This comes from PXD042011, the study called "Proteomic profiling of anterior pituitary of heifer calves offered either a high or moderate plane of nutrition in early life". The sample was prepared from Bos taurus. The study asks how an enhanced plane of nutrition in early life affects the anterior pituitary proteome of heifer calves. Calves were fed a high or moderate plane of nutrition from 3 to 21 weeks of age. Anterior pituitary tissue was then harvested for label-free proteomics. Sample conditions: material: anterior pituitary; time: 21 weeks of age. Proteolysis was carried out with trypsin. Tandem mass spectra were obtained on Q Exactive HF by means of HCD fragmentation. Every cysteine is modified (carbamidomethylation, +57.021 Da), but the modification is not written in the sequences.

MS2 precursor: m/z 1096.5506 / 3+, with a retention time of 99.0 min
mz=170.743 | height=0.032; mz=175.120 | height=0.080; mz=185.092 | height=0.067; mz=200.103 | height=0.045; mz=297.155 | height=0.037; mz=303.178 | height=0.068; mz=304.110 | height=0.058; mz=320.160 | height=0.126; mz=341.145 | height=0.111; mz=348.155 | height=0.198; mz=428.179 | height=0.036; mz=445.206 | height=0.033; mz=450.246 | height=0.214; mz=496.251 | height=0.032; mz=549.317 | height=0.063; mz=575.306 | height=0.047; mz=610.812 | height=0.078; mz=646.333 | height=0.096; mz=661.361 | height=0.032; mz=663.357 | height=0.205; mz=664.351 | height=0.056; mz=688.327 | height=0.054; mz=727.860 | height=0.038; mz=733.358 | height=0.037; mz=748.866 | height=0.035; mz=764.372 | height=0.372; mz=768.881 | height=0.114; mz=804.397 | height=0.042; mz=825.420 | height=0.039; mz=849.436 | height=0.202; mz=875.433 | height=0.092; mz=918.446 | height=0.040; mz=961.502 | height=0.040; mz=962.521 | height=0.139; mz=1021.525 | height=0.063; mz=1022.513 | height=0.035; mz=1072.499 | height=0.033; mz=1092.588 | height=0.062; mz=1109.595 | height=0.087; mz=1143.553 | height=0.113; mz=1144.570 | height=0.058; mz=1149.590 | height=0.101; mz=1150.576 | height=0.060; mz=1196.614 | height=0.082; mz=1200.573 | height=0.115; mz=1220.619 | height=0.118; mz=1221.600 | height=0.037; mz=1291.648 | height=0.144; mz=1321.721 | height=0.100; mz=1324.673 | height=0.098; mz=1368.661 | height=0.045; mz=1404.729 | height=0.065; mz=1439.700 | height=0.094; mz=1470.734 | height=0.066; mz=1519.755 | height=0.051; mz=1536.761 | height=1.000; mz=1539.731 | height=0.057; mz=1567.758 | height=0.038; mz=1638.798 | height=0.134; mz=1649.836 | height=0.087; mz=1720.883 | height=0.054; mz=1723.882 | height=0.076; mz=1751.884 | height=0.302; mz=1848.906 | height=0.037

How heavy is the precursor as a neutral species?
That works out to 3286.630 Da: (m/z − 1.00728) × 3.

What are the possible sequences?
[Acetyl]-AAYPYRPGPGAGPAAGAALPDQSFLWNVFQR - high

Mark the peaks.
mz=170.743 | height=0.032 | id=unassigned; mz=175.120 | height=0.080 | id=y1; mz=185.092 | height=0.067 | id=b2; mz=200.103 | height=0.045 | id=internal AAG; mz=297.155 | height=0.037 | id=internal AGPA; mz=303.178 | height=0.068 | id=y2; mz=304.110 | height=0.058 | id=unassigned; mz=320.160 | height=0.126 | id=a3; mz=341.145 | height=0.111 | id=internal PDQ; mz=348.155 | height=0.198 | id=b3; mz=428.179 | height=0.036 | id=internal PDQS; mz=445.206 | height=0.033 | id=b4; mz=450.246 | height=0.214 | id=y3; mz=496.251 | height=0.032 | id=unassigned; mz=549.317 | height=0.063 | id=y4; mz=575.306 | height=0.047 | id=unassigned; mz=610.812 | height=0.078 | id=unassigned; mz=646.333 | height=0.096 | id=y5-NH3; mz=661.361 | height=0.032 | id=unassigned; mz=663.357 | height=0.205 | id=y5; mz=664.351 | height=0.056 | id=unassigned; mz=688.327 | height=0.054 | id=internal PDQSFL; mz=727.860 | height=0.038 | id=unassigned; mz=733.358 | height=0.037 | id=unassigned; mz=748.866 | height=0.035 | id=b16++; mz=764.372 | height=0.372 | id=b6; mz=768.881 | height=0.114 | id=y12++; mz=804.397 | height=0.042 | id=unassigned; mz=825.420 | height=0.039 | id=y13++; mz=849.436 | height=0.202 | id=y6; mz=875.433 | height=0.092 | id=unassigned; mz=918.446 | height=0.040 | id=b8; mz=961.502 | height=0.040 | id=unassigned; mz=962.521 | height=0.139 | id=y7; mz=1021.525 | height=0.063 | id=unassigned; mz=1022.513 | height=0.035 | id=unassigned; mz=1072.499 | height=0.033 | id=unassigned; mz=1092.588 | height=0.062 | id=unassigned; mz=1109.595 | height=0.087 | id=y8; mz=1143.553 | height=0.113 | id=b11; mz=1144.570 | height=0.058 | id=unassigned; mz=1149.590 | height=0.101 | id=unassigned; mz=1150.576 | height=0.060 | id=unassigned; mz=1196.614 | height=0.082 | id=y9; mz=1200.573 | height=0.115 | id=b12; mz=1220.619 | height=0.118 | id=unassigned; mz=1221.600 | height=0.037 | id=unassigned; mz=1291.648 | height=0.144 | id=unassigned; mz=1321.721 | height=0.100 | id=unassigned; mz=1324.673 | height=0.098 | id=y10; mz=1368.661 | height=0.045 | id=b14; mz=1404.729 | height=0.065 | id=unassigned; mz=1439.700 | height=0.094 | id=b15; mz=1470.734 | height=0.066 | id=y28++; mz=1519.755 | height=0.051 | id=y12-NH3; mz=1536.761 | height=1.000 | id=y12; mz=1539.731 | height=0.057 | id=unassigned; mz=1567.758 | height=0.038 | id=b17; mz=1638.798 | height=0.134 | id=b18; mz=1649.836 | height=0.087 | id=y13; mz=1720.883 | height=0.054 | id=y14; mz=1723.882 | height=0.076 | id=a19; mz=1751.884 | height=0.302 | id=b19; mz=1848.906 | height=0.037 | id=b20

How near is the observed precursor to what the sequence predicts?
The deviation from the calculated m/z of 1096.5510 is -0.4 ppm.